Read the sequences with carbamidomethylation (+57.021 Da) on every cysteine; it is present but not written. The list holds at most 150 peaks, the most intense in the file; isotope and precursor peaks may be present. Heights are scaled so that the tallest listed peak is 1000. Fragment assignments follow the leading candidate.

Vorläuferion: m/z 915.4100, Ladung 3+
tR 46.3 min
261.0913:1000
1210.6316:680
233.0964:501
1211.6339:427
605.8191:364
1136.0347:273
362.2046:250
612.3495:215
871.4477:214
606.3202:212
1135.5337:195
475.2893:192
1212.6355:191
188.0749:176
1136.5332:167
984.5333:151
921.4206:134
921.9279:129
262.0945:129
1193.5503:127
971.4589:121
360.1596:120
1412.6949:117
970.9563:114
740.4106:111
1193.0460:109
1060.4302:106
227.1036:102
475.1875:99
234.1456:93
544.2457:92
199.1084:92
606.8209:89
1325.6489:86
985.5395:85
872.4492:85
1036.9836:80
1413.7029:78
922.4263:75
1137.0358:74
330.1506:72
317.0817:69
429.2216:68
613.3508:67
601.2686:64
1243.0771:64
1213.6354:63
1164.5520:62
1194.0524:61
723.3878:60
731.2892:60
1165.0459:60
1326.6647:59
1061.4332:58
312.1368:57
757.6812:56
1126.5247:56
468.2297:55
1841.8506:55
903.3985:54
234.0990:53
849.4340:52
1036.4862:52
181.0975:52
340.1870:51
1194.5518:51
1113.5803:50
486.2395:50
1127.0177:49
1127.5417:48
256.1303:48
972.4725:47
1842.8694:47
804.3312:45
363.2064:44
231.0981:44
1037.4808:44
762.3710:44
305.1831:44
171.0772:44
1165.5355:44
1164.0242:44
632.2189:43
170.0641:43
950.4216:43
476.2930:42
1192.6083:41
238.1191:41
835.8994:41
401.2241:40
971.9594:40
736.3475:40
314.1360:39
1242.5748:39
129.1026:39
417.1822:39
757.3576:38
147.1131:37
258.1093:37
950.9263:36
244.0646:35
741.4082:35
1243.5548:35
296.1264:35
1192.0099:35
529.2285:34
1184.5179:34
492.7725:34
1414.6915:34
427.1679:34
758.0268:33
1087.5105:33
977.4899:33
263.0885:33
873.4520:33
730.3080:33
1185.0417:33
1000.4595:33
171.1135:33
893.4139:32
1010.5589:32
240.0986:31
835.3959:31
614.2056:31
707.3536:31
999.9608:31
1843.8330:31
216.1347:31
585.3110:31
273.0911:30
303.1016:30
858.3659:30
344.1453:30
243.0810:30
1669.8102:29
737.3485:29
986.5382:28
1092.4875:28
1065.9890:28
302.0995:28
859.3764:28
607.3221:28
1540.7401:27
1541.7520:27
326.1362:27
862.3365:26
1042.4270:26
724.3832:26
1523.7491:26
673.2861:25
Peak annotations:
m/z 147.1131: y1
m/z 234.1456: y2
m/z 305.1831: y3
m/z 362.2046: y4
m/z 475.2893: y5
m/z 612.3495: y6
m/z 740.4106: y7
m/z 871.4477: y8
m/z 984.5333: y9
m/z 492.7725: y9++
m/z 1113.5803: y10
m/z 1210.6316: y11
m/z 605.8191: y11++
m/z 1325.6489: y12
m/z 1412.6949: y13
m/z 1540.7401: y14
m/z 1669.8102: y15
m/z 835.3959: y15++
m/z 1841.8506: y17
m/z 921.4206: y17++
m/z 970.9563: y18++
m/z 1036.4862: y19++
m/z 1135.5337: y21++
m/z 475.1875: b4
m/z 673.2861: b6
m/z 804.3312: b7
m/z 903.3985: b8
m/z 1192.0099: b21++
m/z 129.1026: y1-H2O
m/z 216.1347: y2-H2O
m/z 723.3878: y7-NH3
m/z 1192.6083: y11-H2O
m/z 762.3710: y14-NH3++
m/z 1126.5247: y21-H2O++
m/z 171.1135: LG internal
m/z 181.0975: PT-H2O internal
m/z 199.1084: PT internal
m/z 227.1036: PE internal
m/z 233.0964: TM internal
m/z 238.1191: GPT-H2O internal
m/z 240.0986: EQ-H2O internal
m/z 256.1303: GPT internal
m/z 258.1093: EQ internal
m/z 302.0995: GDE internal
m/z 312.1368: PTM-H2O internal
m/z 330.1506: PTM internal
m/z 340.1870: PEL internal
m/z 429.2216: PTMV internal
m/z 486.2395: PTMVG internal
m/z 601.2686: PTMVGD internal
m/z 736.3475: PELMQH internal
m/z 234.0990: TM internal M+1
m/z 363.2064: y4 M+1
m/z 476.2930: y5 M+1
m/z 606.3202: y11++ M+1
m/z 606.8209: y11++ M+2
m/z 607.3221: y11++ M+3
m/z 613.3508: y6 M+1
m/z 737.3485: PELMQH internal M+1
m/z 741.4082: y7 M+1
m/z 835.8994: y15++ M+1
m/z 872.4492: y8 M+1
m/z 873.4520: y8 M+2
m/z 921.9279: y17++ M+1
m/z 922.4263: y17++ M+2
m/z 971.4589: y18++ M+1
m/z 971.9594: y18++ M+2
m/z 985.5395: y9 M+1
m/z 986.5382: y9 M+2
m/z 1036.9836: y19++ M+1
m/z 1037.4808: y19++ M+2
m/z 1127.0177: y21-H2O++ M+1
m/z 1136.0347: y21++ M+1
m/z 1136.5332: y21++ M+2
m/z 1137.0358: y21++ M+3
m/z 1211.6339: y11 M+1
m/z 1212.6355: y11 M+2
m/z 1213.6354: y11 M+3
m/z 1413.7029: y13 M+1
m/z 1541.7520: y14 M+1
m/z 1842.8694: y17 M+1
Matches:
1. [+42.0106]-M[+15.9949]EVGPTMVGDEQSDPELMQHLGASK - 90%
Molecular formula: C113H182N30O43S3 | Share of listed intensity explained: 65% | Source protein: GTP cyclohydrolase 1 feedback regulatory protein (GCHFR, P30047) | Location: 12-36 | Organism: Homo sapiens | Neutral mass: 2743.208 Da

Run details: The sample material stems from Homo sapiens. Proteins were cut into peptides with trypsin. Note that fragmentation was by HCD.